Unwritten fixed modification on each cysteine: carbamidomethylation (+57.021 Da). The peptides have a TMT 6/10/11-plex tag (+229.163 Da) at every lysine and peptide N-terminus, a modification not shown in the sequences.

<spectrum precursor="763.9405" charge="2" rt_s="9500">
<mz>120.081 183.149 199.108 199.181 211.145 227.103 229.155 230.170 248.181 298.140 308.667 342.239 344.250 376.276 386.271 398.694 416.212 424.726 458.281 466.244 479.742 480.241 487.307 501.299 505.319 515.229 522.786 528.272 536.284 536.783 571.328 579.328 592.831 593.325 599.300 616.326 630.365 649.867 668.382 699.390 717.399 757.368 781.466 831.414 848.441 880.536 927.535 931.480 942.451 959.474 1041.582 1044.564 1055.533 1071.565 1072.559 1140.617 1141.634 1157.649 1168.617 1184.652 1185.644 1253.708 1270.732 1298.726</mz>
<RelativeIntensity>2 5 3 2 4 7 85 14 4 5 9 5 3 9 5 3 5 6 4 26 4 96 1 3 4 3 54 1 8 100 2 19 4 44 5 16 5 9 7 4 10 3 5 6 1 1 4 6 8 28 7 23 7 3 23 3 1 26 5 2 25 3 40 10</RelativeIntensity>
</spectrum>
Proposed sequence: RDDGTGQLLLPL
Estimated confidence: almost certain
Lower-ranked matches: none in contention
Modifications: only the fixed ones
Elemental formula: C64[13C]4H116N17[15N]O21
Calculated monoisotopic mass: 1525.8667 Da
Explained intensity: 71%
Source protein: Plectin (PLEC, Q15149)
Organism: Homo sapiens
Observed mass: 1525.866 Da
Ion assignments: y2-H2O = 211.145 | y2 = 229.155 | cleaved tag = 230.170 | y3 = 342.239 | b1 = 386.271 | b6++ = 416.212 | b7++ = 480.241 | b2 = 501.299 | b8-NH3++ = 528.272 | b8++ = 536.783 | b9++ = 593.325 | b3-NH3 = 599.300 | b3 = 616.326 | b10++ = 649.867 | b5-NH3 = 757.368 | b6 = 831.414 | a7 = 931.480 | b7-NH3 = 942.451 | b7 = 959.474 | a8 = 1044.564 | b8-NH3 = 1055.533 | b8 = 1072.559 | a9 = 1157.649 | b9-NH3 = 1168.617 | b9 = 1185.644 | a10 = 1270.732 | b10 = 1298.726

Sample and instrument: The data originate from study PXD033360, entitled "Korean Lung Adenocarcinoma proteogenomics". The sample analysed here came from Homo sapiens. Enzyme used for proteolysis: trypsin. MS2 spectra: HCD, acquired on Q Exactive.